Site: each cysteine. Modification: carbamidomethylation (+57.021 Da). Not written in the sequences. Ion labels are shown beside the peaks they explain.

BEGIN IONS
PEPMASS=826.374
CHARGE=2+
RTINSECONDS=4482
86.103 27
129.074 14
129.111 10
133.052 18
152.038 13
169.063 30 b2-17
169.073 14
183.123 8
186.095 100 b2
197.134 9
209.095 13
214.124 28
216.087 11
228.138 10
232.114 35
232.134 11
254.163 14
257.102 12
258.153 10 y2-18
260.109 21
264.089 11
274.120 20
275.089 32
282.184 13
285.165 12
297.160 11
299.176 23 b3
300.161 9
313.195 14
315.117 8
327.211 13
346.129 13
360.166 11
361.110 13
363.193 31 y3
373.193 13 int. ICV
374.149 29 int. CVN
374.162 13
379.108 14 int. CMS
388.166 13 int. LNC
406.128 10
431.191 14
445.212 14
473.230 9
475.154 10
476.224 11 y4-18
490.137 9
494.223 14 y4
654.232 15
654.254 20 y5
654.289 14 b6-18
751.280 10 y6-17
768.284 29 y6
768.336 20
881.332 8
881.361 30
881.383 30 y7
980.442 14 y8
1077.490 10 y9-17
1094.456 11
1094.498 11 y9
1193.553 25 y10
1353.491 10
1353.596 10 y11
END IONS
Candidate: GQICVNVLNCMSEK
Est. probability: 99%
Lower-ranked matches: n/a
Modified residues: only the fixed ones | Calculated mass: 1650.7528 Da | Matched intensity: 43% | Residues whose order the peaks leave open: G1-Q2, S12-K14

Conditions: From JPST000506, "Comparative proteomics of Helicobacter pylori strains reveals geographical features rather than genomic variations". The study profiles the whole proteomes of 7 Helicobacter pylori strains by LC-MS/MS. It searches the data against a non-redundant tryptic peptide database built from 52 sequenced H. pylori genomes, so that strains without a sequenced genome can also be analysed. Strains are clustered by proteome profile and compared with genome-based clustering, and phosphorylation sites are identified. Sample details: organism: Helicobacter pylori. The protease used was trypsin.